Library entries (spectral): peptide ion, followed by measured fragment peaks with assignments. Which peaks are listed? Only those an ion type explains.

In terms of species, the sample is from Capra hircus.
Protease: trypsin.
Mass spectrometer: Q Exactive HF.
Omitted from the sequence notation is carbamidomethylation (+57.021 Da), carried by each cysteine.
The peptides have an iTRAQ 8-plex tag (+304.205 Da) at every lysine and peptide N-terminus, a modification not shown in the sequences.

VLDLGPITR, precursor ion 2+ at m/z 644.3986
  m=112.088;h=39 imm R-NH3
  m=127.087;h=29 internal-GP-CO
  m=155.082;h=73 internal-GP
  m=158.093;h=65 y1-NH3
  m=175.119;h=353 y1
  m=183.150;h=126 internal-PI-CO
  m=211.144;h=69 internal-PI
  m=259.141;h=109 y2-NH3
  m=268.167;h=68 internal-LGP
  m=276.167;h=37 y2
  m=305.210;h=117 cleaved tag
  m=312.191;h=36 internal-PIT
  m=376.285;h=112 a1
  m=404.277;h=358 b1
  m=469.276;h=107 y4-NH3
  m=486.303;h=93 y4
  m=517.362;h=45 b2
  m=526.298;h=92 y5-NH3
  m=543.325;h=183 y5
  m=632.388;h=252 b3
  m=639.385;h=46 y6-NH3
  m=656.410;h=1000 y6
  m=745.464;h=36 b4
  m=771.436;h=186 y7
  m=802.493;h=164 b5
  m=884.522;h=367 y8
Probability: 99%

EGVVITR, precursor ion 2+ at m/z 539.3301
  m=112.087;h=212 imm R-NH3
  m=158.092;h=179 y1-NH3
  m=175.119;h=1000 y1
  m=256.166;h=123 internal-GVV
  m=259.140;h=367 y2-NH3
  m=276.167;h=239 y2
  m=305.210;h=76 cleaved tag
  m=372.224;h=140 y3-NH3
  m=389.251;h=188 y3
  m=406.257;h=79 a1
  m=434.248;h=379 b1
  m=488.318;h=200 y4
  m=491.271;h=359 b2
  m=562.344;h=199 a3
  m=590.341;h=755 b3
  m=644.411;h=799 y6
  m=689.408;h=573 b4
  m=802.486;h=128 b5
Probability: 98%

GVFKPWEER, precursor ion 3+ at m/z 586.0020
  m=112.087;h=112 imm R-NH3
  m=158.092;h=167 y1-NH3
  m=175.119;h=809 y1
  m=287.135;h=75 y2-NH3
  m=304.162;h=617 y2
  m=362.230;h=582 b1
  m=413.181;h=153 internal-PWE
  m=433.204;h=91 y3
  m=433.304;h=251 a2
  m=461.299;h=518 b2
  m=520.836;h=215 b4²⁺
  m=580.374;h=126 a3
  m=608.369;h=282 b3
  m=619.283;h=133 y4
  m=648.355;h=75 y7²⁺
  m=699.309;h=186 y5-NH3
  m=716.335;h=1000 y5
Probability: 99%

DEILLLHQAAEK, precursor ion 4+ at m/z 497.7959
  m=101.071;h=47 imm Q
  m=102.055;h=252 imm E
  m=110.071;h=873 imm H
  m=199.181;h=117 internal-IL-CO
  m=227.176;h=117 internal-IL
  m=251.151;h=217 internal-LH
  m=266.125;h=202 internal-HQ
  m=337.162;h=48 internal-HQA
  m=364.234;h=101 internal-LLH
  m=420.235;h=775 b1
  m=451.314;h=318 y1
  m=492.293;h=56 internal-LLHQ
  m=494.273;h=94 y6²⁺
  m=521.284;h=258 a2
  m=549.278;h=1000 b2
  m=562.345;h=71 y2-H2O
  m=563.332;h=46 y2-NH3
  m=569.841;h=53 b7²⁺
  m=580.358;h=127 y2
  m=633.870;h=35 b8²⁺
  m=634.368;h=157 a3
  m=651.397;h=131 y3
  m=662.363;h=323 b3
  m=722.431;h=238 y4
  m=775.446;h=129 b4
  m=832.474;h=46 y5-H2O
  m=833.467;h=80 y5-NH3
  m=850.490;h=115 y5
  m=888.538;h=124 b5
  m=1001.609;h=80 b6
Probability: 99%

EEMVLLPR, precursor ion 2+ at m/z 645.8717
  m=102.055;h=268 imm E
  m=104.053;h=251 imm M
  m=112.087;h=196 imm R-NH3
  m=158.093;h=221 y1-NH3
  m=175.118;h=777 y1
  m=255.146;h=778 y2-NH3
  m=272.172;h=723 y2
  m=385.258;h=158 y3
  m=434.253;h=586 b1
  m=498.348;h=399 y4
  m=563.299;h=400 b2
  m=694.338;h=1000 b3
  m=728.448;h=573 y6
  m=765.413;h=249 a4
  m=793.406;h=954 b4
  m=857.490;h=568 y7
  m=906.500;h=393 b5
Probability: 99%

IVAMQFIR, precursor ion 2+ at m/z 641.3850
  m=101.071;h=151 imm Q
  m=104.053;h=146 imm M
  m=112.087;h=45 imm R-NH3
  m=158.093;h=83 y1-NH3
  m=171.112;h=52 internal-VA
  m=175.090;h=45 internal-AM-CO
  m=175.119;h=515 y1
  m=203.084;h=42 internal-AM
  m=248.140;h=39 internal-QF-CO
  m=260.107;h=146 internal-MQ
  m=271.177;h=157 y2-NH3
  m=276.135;h=38 internal-QF
  m=288.203;h=65 y2
  m=331.144;h=157 internal-AMQ
  m=390.296;h=108 a1
  m=407.174;h=79 internal-MQF
  m=418.298;h=348 b1
  m=430.214;h=47 internal-VAMQ
  m=435.271;h=86 y3
  m=478.214;h=79 internal-AMQF
  m=517.360;h=169 b2
  m=546.303;h=62 y4-NH3
  m=563.335;h=115 y4
  m=588.401;h=209 b3
  m=677.344;h=35 y5-NH3
  m=694.366;h=151 y5
  m=719.435;h=96 b4
  m=765.408;h=395 y6
  m=847.494;h=141 b5
  m=864.476;h=645 y7
  m=977.561;h=1000 b6-NH3
Probability: 99%